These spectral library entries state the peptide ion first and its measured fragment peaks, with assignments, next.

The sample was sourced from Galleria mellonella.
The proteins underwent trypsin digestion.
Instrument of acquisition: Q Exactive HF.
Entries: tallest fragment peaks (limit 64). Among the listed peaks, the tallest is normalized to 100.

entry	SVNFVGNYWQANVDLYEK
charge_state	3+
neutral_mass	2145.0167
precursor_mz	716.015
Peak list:
201.124;8
214.119;6 int(VN)
221.129;8
234.124;25 int(NF-CO)
240.135;7
242.151;14
249.123;9
249.161;5
250.120;4
258.146;9 y2-H2O
262.119;20 int(NF)
271.141;7 int(VGN)
276.156;9 y2
294.181;10
295.141;13
298.119;7
301.152;27 b3
310.213;8
316.168;4
322.156;6 int(YW-CO)
329.147;7 int(NVD)
335.136;13 int(GNY)
350.150;5 int(YW)
355.234;7
361.189;12 int(VNF)
396.189;5
400.184;4 int(ANVD)
406.208;6
414.270;4
420.226;10 a4
430.210;4 b4-H2O
439.219;28 y3
442.217;5
448.221;16 b4
462.237;4
476.195;11
479.263;14
490.266;7
502.266;5
511.219;6
521.219;7 int(GNYW)
552.304;25 y4
588.315;100
603.348;7
667.330;37 y5
678.291;4
695.316;7
766.405;12 y6
767.394;7
829.460;5
836.391;5
863.413;8 b8-H2O
864.395;8 b8-NH3
880.440;22 y7
881.431;20 b8
939.444;12
951.480;43 y8
1050.478;6 b9-NH3
1062.516;18 y9-NH3
1067.511;4 b9
1079.541;19 y9
1248.607;4 y10-NH3
1265.629;9 y10
1266.645;11
How sure: confident, 99%

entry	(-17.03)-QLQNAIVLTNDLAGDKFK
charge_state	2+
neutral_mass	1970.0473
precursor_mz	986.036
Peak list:
217.082;7
225.124;3 b2
226.083;2
243.109;5 int(QN)
267.149;2
276.171;2 y2-H2O
277.118;2
294.182;10 y2
295.145;2
299.172;2 int(NAI)
331.125;2 int(TND)
346.125;9
353.183;17 b3
382.212;2
422.204;6
422.277;6 y3
439.231;6 a4
444.208;2 int(LTND)
450.198;2 b4-NH3
465.200;2
467.226;29 b4
493.188;4
494.301;4
510.270;3 a5
521.236;3 b5-NH3
537.306;2 y4
538.263;100 b5
594.327;7 y5
606.326;7
623.350;2 a6
634.323;3 b6-NH3
640.262;2
651.347;15 b6
665.362;8 y6
680.397;2
750.417;5 b7
778.447;8 y7
779.468;3
795.422;2
814.424;2
892.445;2
893.470;4 y8
910.453;4
962.464;1
1007.518;8 y9
1038.550;5
1039.537;3
1075.551;2
1076.539;1
1091.549;2 y10-NH3
1108.566;20 y10
1174.610;2
1185.617;6
1203.634;2 y11-H2O
1204.636;3 y11-H2O isotope
1221.651;27 y11
1302.710;3 y12-H2O
1303.698;4 y12-NH3
1320.719;35 y12
1332.688;6
1433.801;13 y13
1479.755;3
1504.845;3 y14
1618.879;2 y15
How sure: confident, 99%

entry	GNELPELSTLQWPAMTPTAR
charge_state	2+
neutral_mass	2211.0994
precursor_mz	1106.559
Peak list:
213.087;3
227.103;15 int(PE)
230.114;15
243.134;3 int(EL)
273.121;3 a3
284.088;16 b3-NH3
288.135;3
301.115;46 b3
316.130;6
340.190;17 int(ELP)
351.166;5
369.179;6
386.204;3 a4
397.173;5 b4-NH3
398.170;3
409.213;6
414.199;5 b4
427.227;5 y4-NH3
444.258;22 y4
482.262;3
492.252;4
510.255;6
528.272;3 y5-NH3
545.305;9 y5
605.333;4
623.341;5
640.295;5 b6
641.356;5 int(PELSTL)
657.886;2
676.348;6 y6
725.384;5 a7
733.390;3
747.381;6 y7
751.390;2
753.378;6 b7
769.411;7
827.413;5 y8-NH3
844.435;100 y8
891.459;3 y16-NH3 2+
899.962;6 y16 2+
927.496;3
937.473;3
955.487;6
967.478;2
1013.487;2 y9-NH3
1030.515;51 y9
1036.525;2 b10-H2O
1054.506;2
1140.576;3 y10-H2O
1141.553;8 y10-NH3
1158.577;34 y10
1271.661;19 y11
1372.709;19 y12
1374.724;3
1415.705;3
1423.687;3
1442.713;4 y13-NH3
1459.737;41 y13
1572.814;13 y14
1700.780;3
1701.858;6 y15
1755.889;3
1780.906;4 y16-H2O
1798.920;64 y16
How sure: confident, 99%

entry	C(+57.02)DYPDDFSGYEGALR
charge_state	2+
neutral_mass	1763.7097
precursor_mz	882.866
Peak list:
204.084;2
213.033;2
213.087;4 int(PD)
230.060;14
232.140;2
233.129;3 int(YP-CO)
235.109;1 int(FS)
248.071;9 a2
258.054;4 b2-H2O
259.038;3
259.062;1
261.124;1 int(YP)
261.161;1
276.065;77 b2
288.204;4 y2
293.117;1
295.104;4
323.137;1
328.115;15 int(PDD)
359.244;2 y3
376.098;1
393.122;3
394.107;1
394.175;2
411.134;10 a3
416.262;15 y4
421.118;2 b3-H2O
439.129;26 b3
447.186;4
454.157;1
475.183;3 int(PDDF)
481.199;1
491.176;4 int(DYPD)
545.304;7 y5
562.216;1 int(PDDFS)
636.280;1
654.801;2 y12-H2O 2+
655.301;2 y12-H2O 2+ isotope
663.802;13 y12 2+
708.367;6 y6
736.327;1 y13-H2O 2+
740.369;1
745.335;6 y13 2+
745.838;7 y13 2+ isotope
748.230;1 b6-H2O
754.316;1
765.389;21 y7
766.250;2
834.408;2 y8-H2O
852.425;34 y8
854.441;2
981.476;2 y9-H2O
999.491;29 y9
1114.517;23 y10
1172.592;2
1190.525;2
1212.528;3 y11-NH3
1229.548;20 y11
1303.624;2
1308.579;6 y12-H2O
1326.600;100 y12
1372.705;3
1373.686;2
1489.666;8 y13
How sure: confident, 99%